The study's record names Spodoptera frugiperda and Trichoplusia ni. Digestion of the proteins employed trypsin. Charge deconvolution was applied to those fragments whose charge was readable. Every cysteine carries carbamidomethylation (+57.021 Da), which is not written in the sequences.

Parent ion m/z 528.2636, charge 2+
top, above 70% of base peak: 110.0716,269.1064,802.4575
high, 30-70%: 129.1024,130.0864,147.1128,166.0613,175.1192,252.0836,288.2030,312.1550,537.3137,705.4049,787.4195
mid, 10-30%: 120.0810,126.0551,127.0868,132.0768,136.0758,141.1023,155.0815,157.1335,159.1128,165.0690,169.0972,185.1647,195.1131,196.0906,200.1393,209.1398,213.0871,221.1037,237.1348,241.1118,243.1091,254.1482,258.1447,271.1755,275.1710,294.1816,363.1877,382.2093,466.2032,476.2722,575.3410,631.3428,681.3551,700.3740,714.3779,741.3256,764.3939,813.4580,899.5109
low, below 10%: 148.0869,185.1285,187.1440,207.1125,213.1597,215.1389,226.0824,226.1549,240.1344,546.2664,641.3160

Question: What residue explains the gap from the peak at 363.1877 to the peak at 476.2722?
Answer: Between the peaks lies a gap of 113.0845, matching leucine or isoleucine (L/I), for which the residue mass is 113.0841.

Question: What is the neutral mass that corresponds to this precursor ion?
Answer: Applying (m/z − 1.00728) × 2 yields 1054.513 Da.

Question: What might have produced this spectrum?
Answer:
* MHPDVLTDK: secure, 99%

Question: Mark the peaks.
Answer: 110.0716 (immonium H); 129.1024 (y(1)-18); 130.0864 (y(1)-17); 147.1128 (y(1)); 241.1118 (a(2)); 269.1064 (b(2)); 312.1550 (internal PDV); 363.1877 (y(3)); 476.2722 (y(4)); 575.3410 (y(5)); 641.3160 (internal PDVLTD); 787.4195 (y(7))

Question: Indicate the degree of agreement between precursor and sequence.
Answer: Calc. m/z 528.2631, error +0.9 ppm.

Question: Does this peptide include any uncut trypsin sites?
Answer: No missed sites.

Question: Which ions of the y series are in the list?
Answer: y1, y3, y4, y5 and y7.